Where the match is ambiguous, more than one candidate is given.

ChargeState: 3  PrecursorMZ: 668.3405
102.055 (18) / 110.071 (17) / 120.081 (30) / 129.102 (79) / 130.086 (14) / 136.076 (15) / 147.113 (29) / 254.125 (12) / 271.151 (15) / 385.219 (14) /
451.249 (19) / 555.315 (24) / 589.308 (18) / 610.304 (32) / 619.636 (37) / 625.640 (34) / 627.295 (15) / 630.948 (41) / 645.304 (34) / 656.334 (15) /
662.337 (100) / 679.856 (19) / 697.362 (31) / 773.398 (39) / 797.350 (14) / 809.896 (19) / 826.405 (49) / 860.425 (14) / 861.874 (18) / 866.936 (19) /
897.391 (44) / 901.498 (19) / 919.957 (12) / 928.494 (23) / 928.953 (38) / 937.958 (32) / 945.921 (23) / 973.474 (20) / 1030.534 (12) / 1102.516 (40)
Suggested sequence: NRPSLEEFEKKMETHK - 99%
Monoisotopic mass: 2001.9942 Da
Precursor mass error: +2.7 ppm
Share of listed intensity explained: 67%
Protein: beta-N-acetylhexosaminidase (Amuc_1032, B2UQX3)
Measured neutral mass: 2002.000 Da
Residues the ladder does not order: N1-R2, P3-E6, M12-E13
Annotated peaks: 147.113 is y1; 385.219 is y3; 645.304 is y5; 773.398 is y6; 901.498 is y7; 451.249 is y7²⁺; 1030.534 is y8; 589.308 is y9²⁺; 866.936 is y14²⁺; 271.151 is b2; 697.362 is b6; 826.405 is b7; 973.474 is b8; 1102.516 is b9; 679.856 is b11²⁺; 809.896 is b13²⁺; 860.425 is b14²⁺; 928.953 is b15²⁺; 129.102 is y1-H2O; 130.086 is y1-NH3; 627.295 is y5-H2O; 254.125 is b2-NH3; 662.337 is precursor-H2O³⁺; 102.055 is Imm-E; 110.071 is Imm-H; 120.081 is Imm-F

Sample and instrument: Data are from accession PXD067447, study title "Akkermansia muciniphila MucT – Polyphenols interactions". Species of origin: Akkermansia muciniphila ATCC BAA-835. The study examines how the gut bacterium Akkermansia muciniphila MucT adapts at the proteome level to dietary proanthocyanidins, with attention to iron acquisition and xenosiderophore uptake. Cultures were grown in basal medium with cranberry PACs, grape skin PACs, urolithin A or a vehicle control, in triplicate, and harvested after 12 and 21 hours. Recorded for this sample: strain: MucT (ATCC BAA-835); material: cells; medium: basal medium; treatment: vehicle control; time: 12 h. The protease here was trypsin. The measurements used Orbitrap Exploris 480 as the mass spectrometer and HCD for fragmentation.